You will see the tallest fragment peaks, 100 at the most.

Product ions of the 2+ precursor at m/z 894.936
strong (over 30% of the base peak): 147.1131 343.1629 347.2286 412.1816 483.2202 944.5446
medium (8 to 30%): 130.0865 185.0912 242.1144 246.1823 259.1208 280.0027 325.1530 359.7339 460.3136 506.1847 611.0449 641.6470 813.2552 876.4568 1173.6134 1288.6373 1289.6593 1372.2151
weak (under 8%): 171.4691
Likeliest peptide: [+42.0106]-AAGTSADGGDGGEQLLTVK - 0.99
Modifications: acetylation on the N-terminus
Elemental formula: C73H121N21O31
Monoisotopic mass: 1787.8537 Da
Share of listed intensity explained: 78%
Source protein: Ribosomal protein S6 kinase alpha-5 (RPS6KA5, O75582)
Organism: Homo sapiens
Order taken from the database: A1-A2, S5-A6, G8-D10, G11-L15
Peak labels: y3 (347.23), y1 (147.11), b4 (343.16), y9 (944.54), b6-H2O (483.22), b5-H2O (412.18), y1-NH3 (130.09), b3 (242.11), y2 (246.18), y13 (1288.64), y4 (460.31), y12 (1173.61), b2 (185.09), b4-H2O (325.15)

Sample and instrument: Species of origin: Homo sapiens. MS2 fragmentation method: HCD.